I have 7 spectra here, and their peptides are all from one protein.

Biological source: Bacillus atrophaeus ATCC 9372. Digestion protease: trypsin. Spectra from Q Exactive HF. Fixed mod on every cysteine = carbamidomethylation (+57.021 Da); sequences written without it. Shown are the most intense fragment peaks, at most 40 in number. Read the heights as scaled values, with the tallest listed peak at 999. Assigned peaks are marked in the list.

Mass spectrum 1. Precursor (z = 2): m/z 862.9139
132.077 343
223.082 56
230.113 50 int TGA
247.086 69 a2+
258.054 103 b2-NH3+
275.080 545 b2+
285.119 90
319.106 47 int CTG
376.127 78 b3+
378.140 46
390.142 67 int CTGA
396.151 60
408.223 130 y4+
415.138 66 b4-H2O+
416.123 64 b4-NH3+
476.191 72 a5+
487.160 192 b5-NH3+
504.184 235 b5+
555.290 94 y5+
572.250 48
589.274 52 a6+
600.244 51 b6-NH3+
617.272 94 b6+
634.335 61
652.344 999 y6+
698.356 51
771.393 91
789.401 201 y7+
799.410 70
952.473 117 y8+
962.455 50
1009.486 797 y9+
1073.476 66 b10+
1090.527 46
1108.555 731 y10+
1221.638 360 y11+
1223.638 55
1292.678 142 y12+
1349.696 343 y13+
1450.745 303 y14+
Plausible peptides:
  NCTGAIVGYHPFGGFK | high, 99%

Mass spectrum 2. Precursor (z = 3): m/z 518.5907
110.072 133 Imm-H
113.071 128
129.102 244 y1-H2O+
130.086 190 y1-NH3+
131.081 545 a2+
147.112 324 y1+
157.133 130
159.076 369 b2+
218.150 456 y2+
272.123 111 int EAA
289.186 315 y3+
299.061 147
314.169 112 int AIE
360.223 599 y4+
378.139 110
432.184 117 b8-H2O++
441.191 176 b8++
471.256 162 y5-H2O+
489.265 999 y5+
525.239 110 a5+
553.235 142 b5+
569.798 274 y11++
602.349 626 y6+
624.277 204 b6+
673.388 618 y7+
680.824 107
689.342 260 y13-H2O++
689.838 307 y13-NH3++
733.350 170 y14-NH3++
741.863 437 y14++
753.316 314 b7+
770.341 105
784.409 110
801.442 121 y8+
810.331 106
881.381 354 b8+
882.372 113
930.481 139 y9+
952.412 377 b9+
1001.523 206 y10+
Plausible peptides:
  ASQEHAEQAIEAAAK | high, 99%

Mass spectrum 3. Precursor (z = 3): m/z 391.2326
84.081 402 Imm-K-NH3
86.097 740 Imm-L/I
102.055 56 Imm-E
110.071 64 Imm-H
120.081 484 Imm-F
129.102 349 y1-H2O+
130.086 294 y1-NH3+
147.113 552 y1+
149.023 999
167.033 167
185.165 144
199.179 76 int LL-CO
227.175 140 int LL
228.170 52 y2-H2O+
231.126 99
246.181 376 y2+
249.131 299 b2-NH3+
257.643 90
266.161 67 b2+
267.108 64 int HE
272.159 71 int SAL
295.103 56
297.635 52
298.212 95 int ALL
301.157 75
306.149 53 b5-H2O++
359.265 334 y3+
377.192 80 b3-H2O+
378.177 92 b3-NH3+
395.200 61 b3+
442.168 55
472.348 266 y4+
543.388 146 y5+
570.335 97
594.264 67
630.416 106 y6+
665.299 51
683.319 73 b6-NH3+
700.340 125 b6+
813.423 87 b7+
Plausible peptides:
  KHEFSALLVK | high, 99%

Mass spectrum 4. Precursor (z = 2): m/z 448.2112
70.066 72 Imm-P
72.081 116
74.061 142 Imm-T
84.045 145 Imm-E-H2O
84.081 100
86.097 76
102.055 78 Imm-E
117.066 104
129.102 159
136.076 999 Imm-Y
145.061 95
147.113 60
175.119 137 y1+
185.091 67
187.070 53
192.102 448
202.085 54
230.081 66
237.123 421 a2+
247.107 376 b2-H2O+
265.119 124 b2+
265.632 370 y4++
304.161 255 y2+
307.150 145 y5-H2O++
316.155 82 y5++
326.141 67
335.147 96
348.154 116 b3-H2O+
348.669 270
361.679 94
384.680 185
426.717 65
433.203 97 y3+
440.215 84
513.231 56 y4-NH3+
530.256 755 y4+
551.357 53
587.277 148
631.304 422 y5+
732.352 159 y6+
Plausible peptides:
  YTTPEER | high, 99%

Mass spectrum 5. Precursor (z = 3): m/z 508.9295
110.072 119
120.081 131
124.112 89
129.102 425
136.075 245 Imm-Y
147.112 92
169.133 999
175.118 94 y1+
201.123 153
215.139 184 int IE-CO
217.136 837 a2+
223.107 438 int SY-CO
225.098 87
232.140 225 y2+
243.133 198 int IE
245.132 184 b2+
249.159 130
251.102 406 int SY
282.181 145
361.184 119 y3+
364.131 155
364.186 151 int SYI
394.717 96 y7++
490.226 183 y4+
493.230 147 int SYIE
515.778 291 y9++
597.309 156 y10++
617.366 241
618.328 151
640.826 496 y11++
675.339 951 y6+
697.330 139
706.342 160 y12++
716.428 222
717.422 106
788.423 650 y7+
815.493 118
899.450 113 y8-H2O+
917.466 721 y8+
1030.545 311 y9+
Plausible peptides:
  IMSYIEIGKEEGR | high, 99%

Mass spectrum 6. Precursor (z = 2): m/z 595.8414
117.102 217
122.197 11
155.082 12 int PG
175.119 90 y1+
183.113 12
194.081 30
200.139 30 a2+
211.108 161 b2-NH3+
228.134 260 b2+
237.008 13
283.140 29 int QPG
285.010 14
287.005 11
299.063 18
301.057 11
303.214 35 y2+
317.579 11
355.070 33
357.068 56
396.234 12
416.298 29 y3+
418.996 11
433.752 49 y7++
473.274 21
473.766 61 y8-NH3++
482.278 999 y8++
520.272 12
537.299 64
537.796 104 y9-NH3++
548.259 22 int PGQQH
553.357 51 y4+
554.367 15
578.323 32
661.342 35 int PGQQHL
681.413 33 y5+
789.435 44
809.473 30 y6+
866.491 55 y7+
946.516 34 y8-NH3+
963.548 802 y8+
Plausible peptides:
  VQPGQQHLKR | high, 99%

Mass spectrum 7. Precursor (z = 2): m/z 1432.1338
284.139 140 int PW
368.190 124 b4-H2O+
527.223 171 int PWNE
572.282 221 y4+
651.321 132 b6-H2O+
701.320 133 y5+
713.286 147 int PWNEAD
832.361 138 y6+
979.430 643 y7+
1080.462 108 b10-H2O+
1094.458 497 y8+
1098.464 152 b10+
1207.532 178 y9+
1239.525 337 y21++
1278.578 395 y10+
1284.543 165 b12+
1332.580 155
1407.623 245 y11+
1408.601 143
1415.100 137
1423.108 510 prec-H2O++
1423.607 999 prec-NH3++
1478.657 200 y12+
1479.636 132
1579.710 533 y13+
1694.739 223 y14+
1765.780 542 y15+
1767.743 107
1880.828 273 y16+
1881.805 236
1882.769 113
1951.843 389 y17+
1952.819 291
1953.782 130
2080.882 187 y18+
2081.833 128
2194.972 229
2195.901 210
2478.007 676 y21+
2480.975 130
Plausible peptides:
  EAGKPWNEADADTAEAIDFMEYYAR | high, 99%

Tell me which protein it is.
1-pyrroline-5-carboxylate dehydrogenase (rocA, A0ABM5M4L2).

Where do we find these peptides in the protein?
ASQEHAEQAIEAAAK (70-84), YTTPEER (91-97), KHEFSALLVK (112-121), EAGKPWNEADADTAEAIDFMEYYAR (122-146), VQPGQQHLKR (273-282), IMSYIEIGKEEGR (371-383), NCTGAIVGYHPFGGFK (473-488).

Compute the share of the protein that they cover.
They account for 96 of the protein's 515 residues (19%).